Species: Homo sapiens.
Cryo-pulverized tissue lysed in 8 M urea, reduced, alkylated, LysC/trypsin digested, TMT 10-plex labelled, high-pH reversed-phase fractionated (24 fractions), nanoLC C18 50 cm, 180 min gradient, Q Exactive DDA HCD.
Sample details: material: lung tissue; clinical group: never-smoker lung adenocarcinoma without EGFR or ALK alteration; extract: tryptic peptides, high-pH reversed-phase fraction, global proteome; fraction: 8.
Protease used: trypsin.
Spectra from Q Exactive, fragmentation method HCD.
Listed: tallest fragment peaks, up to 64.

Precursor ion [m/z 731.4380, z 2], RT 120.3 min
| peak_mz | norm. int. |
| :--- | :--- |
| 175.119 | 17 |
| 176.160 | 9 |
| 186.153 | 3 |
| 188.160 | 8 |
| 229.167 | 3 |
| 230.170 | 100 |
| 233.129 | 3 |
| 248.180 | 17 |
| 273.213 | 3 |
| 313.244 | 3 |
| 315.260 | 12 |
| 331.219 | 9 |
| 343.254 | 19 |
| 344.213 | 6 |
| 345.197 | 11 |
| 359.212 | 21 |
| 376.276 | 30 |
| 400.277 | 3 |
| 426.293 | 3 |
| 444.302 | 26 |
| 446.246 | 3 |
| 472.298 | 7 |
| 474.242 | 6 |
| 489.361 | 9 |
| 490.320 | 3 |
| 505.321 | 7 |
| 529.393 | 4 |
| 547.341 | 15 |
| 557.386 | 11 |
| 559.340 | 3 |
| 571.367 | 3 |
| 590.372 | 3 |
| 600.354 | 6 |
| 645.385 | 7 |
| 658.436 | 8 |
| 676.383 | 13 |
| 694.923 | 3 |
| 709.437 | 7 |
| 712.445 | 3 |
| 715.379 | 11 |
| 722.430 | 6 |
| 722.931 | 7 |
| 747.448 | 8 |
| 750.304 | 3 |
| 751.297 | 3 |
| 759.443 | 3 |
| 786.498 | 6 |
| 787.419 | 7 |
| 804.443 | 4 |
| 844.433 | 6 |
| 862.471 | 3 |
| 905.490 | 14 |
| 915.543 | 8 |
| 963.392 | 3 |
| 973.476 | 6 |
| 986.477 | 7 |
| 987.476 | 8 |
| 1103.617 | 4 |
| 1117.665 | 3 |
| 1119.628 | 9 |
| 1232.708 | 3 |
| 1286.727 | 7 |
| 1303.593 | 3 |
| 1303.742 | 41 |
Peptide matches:
#1 [TMT6plex]-LTITQEGNK[TMT6plex] [0.99]
Chemical formula: C58[13C]8H114N14[15N]2O20; Calculated monoisotopic mass: 1460.8604 Da; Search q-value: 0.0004; Source protein: Fatty acid-binding protein, intestinal (FABP2, P12104); Residues the ladder does not order: none
Annotated peaks: 230.170 is whole tag, 315.260 is a1, 343.254 is b1, 376.276 is y1, 426.293 is b2-H2O, 444.302 is b2, 490.320 is y2, 529.393 is a3, 547.341 is y3, 557.386 is b3, 658.436 is b4, 676.383 is y4, 722.430 is precursor-H2O(2+), 722.931 is precursor-NH3(2+), 786.498 is b5, 787.419 is y5-NH3, 804.443 is y5, 905.490 is y6, 915.543 is b6, 1119.628 is y8